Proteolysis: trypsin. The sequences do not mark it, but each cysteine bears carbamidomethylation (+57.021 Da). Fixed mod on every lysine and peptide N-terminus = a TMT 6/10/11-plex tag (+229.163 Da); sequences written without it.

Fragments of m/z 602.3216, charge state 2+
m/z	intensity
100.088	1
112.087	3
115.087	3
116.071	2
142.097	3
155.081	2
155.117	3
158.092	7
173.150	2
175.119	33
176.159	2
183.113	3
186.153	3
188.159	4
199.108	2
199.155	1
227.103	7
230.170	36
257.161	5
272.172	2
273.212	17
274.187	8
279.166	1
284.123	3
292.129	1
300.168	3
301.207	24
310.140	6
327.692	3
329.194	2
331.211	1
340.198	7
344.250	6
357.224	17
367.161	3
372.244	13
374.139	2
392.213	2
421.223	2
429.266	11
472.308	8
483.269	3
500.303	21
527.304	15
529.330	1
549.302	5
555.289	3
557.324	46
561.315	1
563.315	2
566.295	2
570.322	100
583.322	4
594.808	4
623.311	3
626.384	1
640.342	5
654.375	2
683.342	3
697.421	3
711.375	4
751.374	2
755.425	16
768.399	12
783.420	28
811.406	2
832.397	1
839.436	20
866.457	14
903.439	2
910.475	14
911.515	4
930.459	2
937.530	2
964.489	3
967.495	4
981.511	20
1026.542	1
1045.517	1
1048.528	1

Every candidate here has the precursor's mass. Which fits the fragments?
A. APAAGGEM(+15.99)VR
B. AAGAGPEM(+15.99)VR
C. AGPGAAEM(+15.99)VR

Choose B, AAGAGPEM(+15.99)VR. The counts of b and y ions that match are 8 for A, 13 for B and 8 for C.

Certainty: near certain
Fragment ions: {"570.322": "prec-CH4SO++", "557.324": "b5", "230.170": "tag ion", "175.119": "y1", "783.420": "b7", "301.207": "b1", "500.303": "b4", "839.436": "y9-CH4SO", "273.212": "a1", "357.224": "y3-CH4SO", "755.425": "a7", "866.457": "b8-CH4SO", "372.244": "b2", "768.399": "y8-CH4SO", "429.266": "b3", "472.308": "a4", "274.187": "y2", "158.092": "y1-NH3", "344.250": "a2", "640.342": "y6-CH4SO", "257.161": "y2-NH3", "583.322": "y5-CH4SO", "711.375": "y7-CH4SO", "112.087": "immonium R-NH3", "284.123": "internal GPE", "374.139": "internal PEM(+15.99)", "421.223": "y3", "903.439": "y9", "654.375": "b6", "930.459": "b8", "832.397": "y8", "529.330": "a5", "626.384": "a6"}